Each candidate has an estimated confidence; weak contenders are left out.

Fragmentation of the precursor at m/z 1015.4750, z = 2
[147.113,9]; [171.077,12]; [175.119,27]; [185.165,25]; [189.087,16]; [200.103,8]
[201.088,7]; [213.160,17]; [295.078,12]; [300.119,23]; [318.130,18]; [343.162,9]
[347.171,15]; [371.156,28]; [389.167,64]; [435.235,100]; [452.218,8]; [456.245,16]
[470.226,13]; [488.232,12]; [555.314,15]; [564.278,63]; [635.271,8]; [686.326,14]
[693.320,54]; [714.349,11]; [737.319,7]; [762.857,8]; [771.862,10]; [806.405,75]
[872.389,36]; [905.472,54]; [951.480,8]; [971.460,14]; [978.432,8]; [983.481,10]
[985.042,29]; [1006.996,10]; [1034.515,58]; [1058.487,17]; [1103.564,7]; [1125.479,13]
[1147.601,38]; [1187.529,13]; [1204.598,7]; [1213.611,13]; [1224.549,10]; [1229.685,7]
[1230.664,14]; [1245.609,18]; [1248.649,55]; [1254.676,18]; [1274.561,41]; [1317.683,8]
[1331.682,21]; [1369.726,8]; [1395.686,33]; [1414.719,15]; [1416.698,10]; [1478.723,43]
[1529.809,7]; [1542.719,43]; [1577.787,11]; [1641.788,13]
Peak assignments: y3 = 435.235; y6 = 806.405; b4 = 389.167; y4 = 564.278; y8 = 1034.515; y10 = 1248.649; y5 = 693.320; y7 = 905.472; y12 = 1542.719; y12-CH4SO = 1478.723; y9 = 1147.601; y11 = 1395.686; b4-H2O = 371.156; y1 = 175.119; internal VL-CO = 185.165; b3-H2O = 300.119; y11-CH4SO = 1331.682; b3 = 318.130; internal VL = 213.160; b2 = 189.087; b10 = 1125.479; y13 = 1641.788; b5-H2O = 470.226; b2-H2O = 171.077; b5 = 488.232; internal M(+15.99)M(+15.99) = 295.078; y13-CH4SO = 1577.787; precursor-CH4SO++ = 983.481; y12++ = 771.862; b11 = 1224.549; b6 = 635.271; b9-H2O = 978.432; y12-H2O++ = 762.857; internal EA = 201.088
Peptide call: STEAVM(+15.99)M(+15.99)TLEVLEEPYR (confidence 99%)
PTMs: oxidation on M6 and oxidation on M7 | Monoisotopic mass: 2028.9384 Da | Precursor mass error: -1.5 ppm | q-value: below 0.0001 | Organism: Drosophila melanogaster | Measured neutral mass: 2028.935 Da

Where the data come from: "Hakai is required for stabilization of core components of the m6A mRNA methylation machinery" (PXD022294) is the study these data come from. The sample was sourced from Drosophila melanogaster. Sample details: strain: S2R+; material: cells; genotype: control knockdown (lacZ dsRNA). Protease for the digest: trypsin. Peptides were fragmented with HCD and the spectra were recorded on Q Exactive Plus.